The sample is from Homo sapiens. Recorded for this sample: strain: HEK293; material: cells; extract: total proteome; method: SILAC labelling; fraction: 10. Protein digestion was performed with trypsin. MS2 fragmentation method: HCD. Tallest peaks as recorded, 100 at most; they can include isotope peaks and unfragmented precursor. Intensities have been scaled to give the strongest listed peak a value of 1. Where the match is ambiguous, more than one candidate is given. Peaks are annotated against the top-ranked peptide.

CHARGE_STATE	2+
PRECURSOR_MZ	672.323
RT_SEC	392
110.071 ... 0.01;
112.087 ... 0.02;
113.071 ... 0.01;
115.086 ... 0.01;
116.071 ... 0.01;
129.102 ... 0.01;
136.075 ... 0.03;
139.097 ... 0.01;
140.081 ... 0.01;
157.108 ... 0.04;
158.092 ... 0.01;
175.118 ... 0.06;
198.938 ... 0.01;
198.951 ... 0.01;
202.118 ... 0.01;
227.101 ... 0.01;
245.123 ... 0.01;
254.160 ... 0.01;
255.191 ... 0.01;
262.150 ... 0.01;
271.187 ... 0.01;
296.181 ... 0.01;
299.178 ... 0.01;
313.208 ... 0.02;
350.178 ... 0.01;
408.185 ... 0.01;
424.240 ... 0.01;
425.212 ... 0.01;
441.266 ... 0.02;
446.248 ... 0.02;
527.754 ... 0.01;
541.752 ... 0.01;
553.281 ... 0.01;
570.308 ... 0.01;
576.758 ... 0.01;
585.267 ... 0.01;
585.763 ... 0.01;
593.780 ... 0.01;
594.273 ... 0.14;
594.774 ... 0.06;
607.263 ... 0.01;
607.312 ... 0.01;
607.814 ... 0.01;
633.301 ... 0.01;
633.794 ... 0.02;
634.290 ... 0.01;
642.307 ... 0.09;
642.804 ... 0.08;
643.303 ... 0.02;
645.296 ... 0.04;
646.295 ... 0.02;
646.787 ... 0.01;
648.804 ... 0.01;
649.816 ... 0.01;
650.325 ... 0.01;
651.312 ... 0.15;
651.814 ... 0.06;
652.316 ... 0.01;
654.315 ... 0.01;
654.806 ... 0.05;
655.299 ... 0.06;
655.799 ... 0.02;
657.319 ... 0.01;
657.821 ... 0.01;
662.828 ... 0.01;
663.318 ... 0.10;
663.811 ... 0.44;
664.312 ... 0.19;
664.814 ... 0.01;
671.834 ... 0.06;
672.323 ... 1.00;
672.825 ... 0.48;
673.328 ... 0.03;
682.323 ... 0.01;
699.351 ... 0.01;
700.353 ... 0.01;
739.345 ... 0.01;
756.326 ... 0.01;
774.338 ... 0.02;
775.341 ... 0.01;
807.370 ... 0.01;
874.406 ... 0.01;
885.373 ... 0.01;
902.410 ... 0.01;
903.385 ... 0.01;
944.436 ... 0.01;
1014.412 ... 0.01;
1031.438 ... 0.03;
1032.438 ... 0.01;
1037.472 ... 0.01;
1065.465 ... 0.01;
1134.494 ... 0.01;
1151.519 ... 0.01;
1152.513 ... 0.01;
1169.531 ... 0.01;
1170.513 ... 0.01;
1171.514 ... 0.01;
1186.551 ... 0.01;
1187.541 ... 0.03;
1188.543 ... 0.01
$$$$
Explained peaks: 175.12 y1 +R, 262.15 y2 +S, 425.21 y3 +Y, 645.30 y5 +GY, 774.34 y6 +E, 903.39 y7 +E, 1031.44 y8 +Q, 1187.54 y9 +R, 594.27 y9++, 313.21 b2 +RR, 441.27 b3 +Q, 570.31 b4 +E, 699.35 b5 +E, 350.18 b5++, 541.75 b8++ +GYY, 1169.53 b9 +S, 585.27 b9++, 157.11 y1-H2O, 158.09 y1-NH3, 245.12 y2-NH3, 408.19 y3-NH3, 756.33 y6-H2O, 885.37 y7-H2O, 1014.41 y8-NH3, 1170.51 y9-NH3, 296.18 b2-NH3, 424.24 b3-NH3, 553.28 b4-NH3, 682.32 b5-NH3, 739.35 b6-NH3, 902.41 b7-NH3, 1065.47 b8-NH3, 1151.52 b9-H2O, 576.76 b9-NH3++, 663.32 p-H2O++, 663.81 p-NH3++, 672.32 p++, 112.09 R-NH3 immonium, 136.08 Y immonium, 585.76 b9++ isotope, 594.77 y9++ isotope, 646.30 y5 isotope, 664.31 p-NH3++ isotope, 664.81 p-NH3++ 2nd isotope, 672.83 p++ isotope, 673.33 p++ 2nd isotope, 700.35 b5 isotope, 775.34 y6 isotope, 1032.44 y8 isotope, 1152.51 b9-H2O isotope, 1171.51 y9-NH3 isotope, 1188.54 y9 isotope
Call: RRQEEGYYSR
Assignment confidence: 0.99
Modified residues: none; Molecular formula: C56H86N20O19; Share of listed intensity explained: 78%; Bonds covered: 8 of 9